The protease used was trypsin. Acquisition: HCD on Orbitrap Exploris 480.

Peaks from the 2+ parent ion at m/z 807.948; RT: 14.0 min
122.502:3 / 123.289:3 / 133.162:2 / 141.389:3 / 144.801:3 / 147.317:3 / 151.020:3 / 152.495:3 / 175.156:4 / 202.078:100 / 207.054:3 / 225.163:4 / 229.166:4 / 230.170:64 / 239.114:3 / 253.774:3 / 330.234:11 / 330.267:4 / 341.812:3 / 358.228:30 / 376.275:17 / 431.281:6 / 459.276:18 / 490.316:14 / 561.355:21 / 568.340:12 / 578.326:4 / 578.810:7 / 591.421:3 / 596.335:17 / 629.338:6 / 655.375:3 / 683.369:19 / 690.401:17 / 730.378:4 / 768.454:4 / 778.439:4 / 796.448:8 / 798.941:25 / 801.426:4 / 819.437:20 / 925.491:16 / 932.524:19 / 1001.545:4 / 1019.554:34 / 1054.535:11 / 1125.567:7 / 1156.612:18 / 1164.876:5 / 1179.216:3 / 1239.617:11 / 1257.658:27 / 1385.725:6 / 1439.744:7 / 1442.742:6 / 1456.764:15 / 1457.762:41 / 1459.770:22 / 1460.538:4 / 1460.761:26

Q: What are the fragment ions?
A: 230.170 (tag ion); 1019.554 (y7); 358.228 (b1); 1257.658 (y9); 798.941 (prec-H2O++); 561.355 (y3); 819.437 (y5); 683.369 (b4); 932.524 (y6); 1156.612 (y8); 459.276 (b2); 376.275 (y1); 596.335 (b3); 690.401 (y4); 925.491 (b6); 490.316 (y2); 568.340 (a3); 1239.617 (b9); 330.234 (a1); 1054.535 (b7); 796.448 (b5); 1125.567 (b8); 578.810 (y8++); 431.281 (a2); 629.338 (y9++); 1001.545 (y7-H2O); 768.454 (a5); 801.426 (y5-H2O); 578.326 (b3-H2O); 778.439 (b5-H2O); 655.375 (a4); 239.114 (int(TH))

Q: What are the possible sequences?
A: (+229.16)-QTHSLEEANK(+229.16) - very high, 99%

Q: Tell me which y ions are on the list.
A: y1, y2, y3, y4, y5, y6, y7, y8 and y9.

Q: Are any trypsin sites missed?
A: No, none.

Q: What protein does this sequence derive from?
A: Vgr family protein (EU348_04380, A0A411DJ85, Chryseobacterium indologenes), residues 76 to 85.

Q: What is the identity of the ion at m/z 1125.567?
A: The annotation at m/z 1125.567 is b8, which stands for the first 8 residues (QTHSLEEA), charge 1+.